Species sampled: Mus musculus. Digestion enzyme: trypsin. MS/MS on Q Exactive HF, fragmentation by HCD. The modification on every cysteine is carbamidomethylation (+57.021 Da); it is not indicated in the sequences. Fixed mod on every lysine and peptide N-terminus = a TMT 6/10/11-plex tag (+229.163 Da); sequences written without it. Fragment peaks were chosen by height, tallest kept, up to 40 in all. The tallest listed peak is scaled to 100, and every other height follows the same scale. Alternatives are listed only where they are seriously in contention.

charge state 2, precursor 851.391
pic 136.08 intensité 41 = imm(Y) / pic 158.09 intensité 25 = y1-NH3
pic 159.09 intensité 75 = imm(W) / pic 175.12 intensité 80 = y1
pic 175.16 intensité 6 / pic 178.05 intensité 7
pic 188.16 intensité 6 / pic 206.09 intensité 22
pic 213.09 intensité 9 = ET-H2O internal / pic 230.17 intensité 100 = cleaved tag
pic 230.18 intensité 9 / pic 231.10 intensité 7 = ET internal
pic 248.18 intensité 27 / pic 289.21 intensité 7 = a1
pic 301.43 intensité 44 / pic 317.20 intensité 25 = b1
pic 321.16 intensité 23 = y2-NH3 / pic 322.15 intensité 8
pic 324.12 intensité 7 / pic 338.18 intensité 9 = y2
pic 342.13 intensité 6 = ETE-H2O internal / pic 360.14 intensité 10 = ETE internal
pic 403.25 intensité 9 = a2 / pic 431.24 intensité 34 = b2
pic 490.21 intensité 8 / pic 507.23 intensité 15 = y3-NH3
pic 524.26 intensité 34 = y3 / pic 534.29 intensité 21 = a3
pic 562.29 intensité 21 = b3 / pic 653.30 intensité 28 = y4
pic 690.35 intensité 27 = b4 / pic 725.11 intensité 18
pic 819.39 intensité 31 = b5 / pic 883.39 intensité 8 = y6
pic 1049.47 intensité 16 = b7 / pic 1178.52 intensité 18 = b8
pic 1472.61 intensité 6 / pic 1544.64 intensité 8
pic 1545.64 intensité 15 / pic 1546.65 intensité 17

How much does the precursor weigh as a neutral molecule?
Computed: 1700.767 Da. Method: (m/z − 1.00728) × 2.

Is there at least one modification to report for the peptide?
None.

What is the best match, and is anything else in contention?
SNMQETEEWYR
Reliability: confident

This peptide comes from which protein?
Glial fibrillary acidic protein (Gfap, P03995), residues 245 to 255.

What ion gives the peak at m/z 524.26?
m/z 524.26 is labelled y3, which refers to the last 3 residues (WYR), charge 1+.